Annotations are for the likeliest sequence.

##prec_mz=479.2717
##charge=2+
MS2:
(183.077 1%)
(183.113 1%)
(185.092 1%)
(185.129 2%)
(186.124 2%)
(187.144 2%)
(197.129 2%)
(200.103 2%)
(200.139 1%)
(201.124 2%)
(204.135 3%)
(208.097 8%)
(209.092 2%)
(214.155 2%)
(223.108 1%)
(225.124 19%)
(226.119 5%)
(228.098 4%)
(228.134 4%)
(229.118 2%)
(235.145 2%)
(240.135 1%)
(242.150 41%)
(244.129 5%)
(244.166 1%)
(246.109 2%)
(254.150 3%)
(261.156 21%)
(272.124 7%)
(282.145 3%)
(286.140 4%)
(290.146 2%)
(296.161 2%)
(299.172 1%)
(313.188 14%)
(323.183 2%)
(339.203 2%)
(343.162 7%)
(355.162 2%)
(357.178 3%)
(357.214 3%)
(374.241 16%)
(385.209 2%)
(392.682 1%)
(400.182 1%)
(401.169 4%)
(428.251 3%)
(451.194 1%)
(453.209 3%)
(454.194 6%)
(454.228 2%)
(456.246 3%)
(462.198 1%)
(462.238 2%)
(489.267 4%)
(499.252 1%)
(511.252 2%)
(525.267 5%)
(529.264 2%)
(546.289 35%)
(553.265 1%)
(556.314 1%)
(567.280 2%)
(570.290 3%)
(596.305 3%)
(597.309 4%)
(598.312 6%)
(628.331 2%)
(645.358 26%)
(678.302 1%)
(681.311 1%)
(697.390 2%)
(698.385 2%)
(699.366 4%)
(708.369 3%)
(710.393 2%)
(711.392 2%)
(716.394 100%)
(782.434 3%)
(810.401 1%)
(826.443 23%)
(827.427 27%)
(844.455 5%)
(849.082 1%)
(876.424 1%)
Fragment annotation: internal-QA (200.103); internal-LN-CO (200.139); internal-DL-CO (201.124); a2 (214.155); b2-NH3 (225.124); internal-LN (228.134); internal-DL (229.118); b2 (242.150); y2-NH3 (244.129); y2 (261.156); internal-VGD (272.124); internal-GDL (286.140); b3-NH3 (296.161); internal-QAV (299.172); b3 (313.188); y6²⁺ (323.183); internal-DLN (343.162); y3-NH3 (357.214); y3 (374.241); internal-VGDL (385.209); internal-GDLN (400.182); y4 (489.267); y5-NH3 (529.264); y5 (546.289); b6-NH3 (567.280); y6-NH3 (628.331); y6 (645.358); b7 (697.390); y7-H2O (698.385); y7-NH3 (699.366); y7 (716.394); y8-H2O (826.443); y8-NH3 (827.427); y8 (844.455)
Potential peptides:
- LQAVGDLNK	almost certain
Theoretical neutral mass: 956.5291 Da; Precursor error: -0.3 ppm; Intensity explained: 76%; Bonds covered: 7 of 8; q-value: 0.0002; Neutral mass: 956.529 Da

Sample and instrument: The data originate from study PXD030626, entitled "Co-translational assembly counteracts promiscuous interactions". Species of origin: Saccharomyces cerevisiae. Sample conditions: material: affinity pull-down eluate. Proteolytic enzyme: trypsin. Data acquired on Orbitrap Fusion Lumos. Note that fragments of known charge are reported as if singly charged.